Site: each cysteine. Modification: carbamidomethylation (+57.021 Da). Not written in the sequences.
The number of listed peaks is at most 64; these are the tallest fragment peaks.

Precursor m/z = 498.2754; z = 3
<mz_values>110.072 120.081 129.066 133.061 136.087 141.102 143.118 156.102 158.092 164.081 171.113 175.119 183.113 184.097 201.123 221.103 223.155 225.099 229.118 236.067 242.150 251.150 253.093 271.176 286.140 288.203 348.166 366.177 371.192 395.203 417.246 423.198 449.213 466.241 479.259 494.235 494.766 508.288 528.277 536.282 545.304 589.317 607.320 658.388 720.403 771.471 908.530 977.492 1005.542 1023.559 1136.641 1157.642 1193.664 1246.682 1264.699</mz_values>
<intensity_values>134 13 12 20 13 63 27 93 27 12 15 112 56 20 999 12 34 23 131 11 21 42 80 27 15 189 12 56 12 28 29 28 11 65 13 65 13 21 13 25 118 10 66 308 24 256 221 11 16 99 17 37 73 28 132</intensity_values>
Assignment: DIAGLDHLIQELR, very high, 99%
Modified residues: none | Calculated monoisotopic mass: 1491.8045 Da | Residues the ladder does not order: D1-I2
Peaks accounted for: {"201.123": "a2", "658.388": "y5", "771.471": "y6", "908.530": "y7", "288.203": "y2", "110.072": "imm. H", "1264.699": "y11", "229.118": "b2", "545.304": "y4", "175.119": "y1", "1023.559": "y8", "253.093": "internal DH", "1193.664": "y10", "366.177": "internal LDH", "251.150": "internal HL", "223.155": "internal HL-CO", "417.246": "y3", "423.198": "internal GLDH", "1246.682": "y11-H2O", "143.118": "internal GL-CO", "271.176": "y2-NH3", "158.092": "y1-NH3", "225.099": "internal DH-CO", "242.150": "internal IQ", "1136.641": "y9", "1005.542": "y8-H2O", "286.140": "internal GLD", "171.113": "internal GL", "528.277": "y4-NH3", "479.259": "internal LDHL", "371.192": "internal IQE", "129.066": "internal AG"}

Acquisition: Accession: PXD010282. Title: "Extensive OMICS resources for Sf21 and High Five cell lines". The study's record names Spodoptera frugiperda and Trichoplusia ni. The sample: strain: Sf21; material: cells; extract: tryptic peptides, high pH reversed-phase prefractionated; method: MaxQuant Andromeda peak list, HCD FTMS. The proteins were cleaved with trypsin. Fragment m/z values are singly charged equivalents where a charge could be assigned, and as recorded otherwise.